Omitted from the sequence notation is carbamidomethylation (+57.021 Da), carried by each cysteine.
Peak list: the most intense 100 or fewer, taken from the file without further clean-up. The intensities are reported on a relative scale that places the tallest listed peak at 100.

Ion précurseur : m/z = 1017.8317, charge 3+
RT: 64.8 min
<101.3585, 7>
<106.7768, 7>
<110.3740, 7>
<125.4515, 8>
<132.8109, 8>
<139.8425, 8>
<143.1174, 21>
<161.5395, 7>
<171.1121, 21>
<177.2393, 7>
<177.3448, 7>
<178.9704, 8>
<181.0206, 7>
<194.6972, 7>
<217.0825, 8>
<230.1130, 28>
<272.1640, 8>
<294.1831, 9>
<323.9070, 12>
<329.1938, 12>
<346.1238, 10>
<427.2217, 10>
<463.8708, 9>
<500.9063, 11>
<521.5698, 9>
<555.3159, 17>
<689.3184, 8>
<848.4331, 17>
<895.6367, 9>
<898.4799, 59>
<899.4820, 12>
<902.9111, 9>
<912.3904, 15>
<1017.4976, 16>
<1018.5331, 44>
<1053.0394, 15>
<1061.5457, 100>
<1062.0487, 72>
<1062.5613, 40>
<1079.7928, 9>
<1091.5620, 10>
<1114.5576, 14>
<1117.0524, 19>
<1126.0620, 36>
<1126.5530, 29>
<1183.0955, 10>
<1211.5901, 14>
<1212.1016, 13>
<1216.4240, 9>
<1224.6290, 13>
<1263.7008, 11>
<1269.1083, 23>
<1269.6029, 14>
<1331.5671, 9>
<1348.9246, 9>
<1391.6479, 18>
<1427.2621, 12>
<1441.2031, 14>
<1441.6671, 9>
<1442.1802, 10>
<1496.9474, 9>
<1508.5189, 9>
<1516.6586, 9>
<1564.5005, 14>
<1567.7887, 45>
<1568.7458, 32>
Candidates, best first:
#1 GLTDEDGLEPTIDKPLEDSQPLEMVGPR 90%
Molecular formula: C130H211N33O49S | Calculated mass: 3050.4754 Da | Precursor mass error: -0.7 ppm | Intensity explained: 47% | Bond coverage: 8 of 27 | Taxon: Mus musculus | Stretches of unproven order: G1-L2, D4-L8, P10-D13, P15-Q20, P21-V25, G26-R28
Labelled peaks: 1061.5457 = y19²⁺, 1062.0487 = y19²⁺ M+1, 898.4799 = y8, 1567.7887 = y14, 1126.0620 = y20²⁺, 171.1121 = b2, 143.1174 = a2, 1117.0524 = y20-H2O²⁺, 848.4331 = y15²⁺, 555.3159 = internal-PTIDK, 1053.0394 = y19-NH3²⁺, 912.3904 = b9-H2O, 1211.5901 = y11-NH3, 1441.2031 = y26²⁺, 899.4820 = y8 M+1, 329.1938 = y3, 346.1238 = internal-TDE, 427.2217 = internal-PTID, 272.1640 = b3, 217.0825 = internal-TD

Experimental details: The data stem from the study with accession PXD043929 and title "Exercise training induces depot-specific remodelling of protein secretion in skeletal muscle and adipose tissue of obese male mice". Material from Mus musculus was analysed. The sample: material: visceral (epididymal) adipose tissue explant secretome; treatment: exercise training; health: obese; medium: EX-CELL 325 PF CHO serum-free medium. Digestion was done with trypsin.